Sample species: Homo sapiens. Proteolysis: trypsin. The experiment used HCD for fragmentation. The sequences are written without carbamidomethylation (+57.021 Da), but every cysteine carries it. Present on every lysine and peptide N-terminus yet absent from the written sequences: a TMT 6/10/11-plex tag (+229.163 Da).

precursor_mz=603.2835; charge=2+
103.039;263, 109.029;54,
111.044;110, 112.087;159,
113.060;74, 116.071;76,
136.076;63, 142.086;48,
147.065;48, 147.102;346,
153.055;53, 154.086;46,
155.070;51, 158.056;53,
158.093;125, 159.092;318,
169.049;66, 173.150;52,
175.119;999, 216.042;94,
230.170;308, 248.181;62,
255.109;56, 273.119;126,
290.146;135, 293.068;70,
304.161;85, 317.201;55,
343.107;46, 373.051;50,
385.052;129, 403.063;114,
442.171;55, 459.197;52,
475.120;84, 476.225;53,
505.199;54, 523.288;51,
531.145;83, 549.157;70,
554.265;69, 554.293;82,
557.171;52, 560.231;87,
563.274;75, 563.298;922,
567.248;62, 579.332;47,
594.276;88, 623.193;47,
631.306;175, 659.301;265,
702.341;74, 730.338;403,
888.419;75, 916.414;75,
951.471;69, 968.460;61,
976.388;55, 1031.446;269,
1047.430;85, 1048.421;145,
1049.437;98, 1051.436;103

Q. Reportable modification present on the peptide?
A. Yes, it bears phosphorylation on Y2.

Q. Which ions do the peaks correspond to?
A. 175.119 [y1 +R], 290.146 [y2 +D], 476.225 [y3 +W], 317.201 [b1 +S], 560.231 [b2 +Y[Phospho]], 659.301 [b3 +V], 730.338 [b4 +A], 916.414 [b5 +W], 1031.446 [b6 +D], 158.093 [y1-NH3], 273.119 [y2-NH3], 459.197 [y3-NH3], 631.306 [a3], 702.341 [a4], 888.419 [a5], 554.293 [precursor-H3PO4^2], 594.276 [precursor-H2O^2], 343.107 [int Y[Phospho]V], 112.087 [imm. R-NH3], 136.076 [imm. Y], 159.092 [imm. W], 216.042 [imm. Y(ph)], 230.170 [cleaved tag]

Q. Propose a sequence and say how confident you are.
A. SY[Phospho]VAWDR 99%

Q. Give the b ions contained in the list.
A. b1, b2, b3, b4, b5 and b6.

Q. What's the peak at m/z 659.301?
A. The signal at m/z 659.301 corresponds to b3, namely the first 3 residues (SYV), charge 1+.